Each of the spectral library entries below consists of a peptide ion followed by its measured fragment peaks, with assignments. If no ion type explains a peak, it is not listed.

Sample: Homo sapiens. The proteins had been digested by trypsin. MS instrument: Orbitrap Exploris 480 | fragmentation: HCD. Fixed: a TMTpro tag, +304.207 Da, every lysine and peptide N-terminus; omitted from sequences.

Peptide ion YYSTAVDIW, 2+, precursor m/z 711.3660
136.076;1436[Imm-Y]  159.092;830[Imm-W]  205.097;2634[y1]  286.139;928[int(AVD)]  305.214;993[cleaved tag]  318.181;794[y2]  468.277;2228[b1]  631.341;1832[b2]  700.361;1098[b3-H2O]  718.373;1554[b3]
801.410;3068[b4-H2O]  819.420;3123[b4]  890.457;5686[b5]  989.526;1228[b6]  1104.552;10000[b7]
Match confidence: 0.99